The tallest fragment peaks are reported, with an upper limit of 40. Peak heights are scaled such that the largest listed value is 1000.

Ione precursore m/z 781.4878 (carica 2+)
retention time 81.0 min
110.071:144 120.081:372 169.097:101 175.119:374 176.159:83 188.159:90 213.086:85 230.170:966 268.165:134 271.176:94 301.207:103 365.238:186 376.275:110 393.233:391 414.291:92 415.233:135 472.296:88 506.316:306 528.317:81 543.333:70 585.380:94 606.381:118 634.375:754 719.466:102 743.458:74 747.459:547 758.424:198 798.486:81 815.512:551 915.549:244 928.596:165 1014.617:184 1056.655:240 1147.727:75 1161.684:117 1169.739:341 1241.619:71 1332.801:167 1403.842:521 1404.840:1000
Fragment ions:
175.12: y1
815.51: y7
928.60: y8
1056.66: y9
1169.74: y10
393.23: b1
506.32: b2
634.38: b3
747.46: b4
915.55: b6
1014.62: b7
1161.68: b8
271.18: y2-NH3
798.49: y7-NH3
365.24: a1
606.38: a3
719.47: a4
169.10: int. PA
268.17: int. PAV
415.23: int. PAVF
528.32: int. PAVFI
120.08: Imm-F
230.17: cleaved tag
First choice: (tmt)-YLQIPAVFILR (confidence 0.99)
Molecular formula: C74[13C]4H125N16[15N]O16
Monoisotopic mass: 1560.9595 Da
Precursor error: +1.0 ppm
Share of listed intensity explained: 68%
Protein match: UDP-glucuronosyltransferase 1-2 (Ugt1a2, P70691)
Neutral mass: 1560.961 Da
Stretches of unproven order: P5-A6

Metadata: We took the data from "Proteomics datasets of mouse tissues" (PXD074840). The sample comes from Mus musculus. Conditions of this sample: strain: C57BL/6N; sex: male and female mixed in TMT set. The peptides result from digestion with trypsin. Peptides were fragmented with HCD and the spectra were recorded on Orbitrap Exploris 240.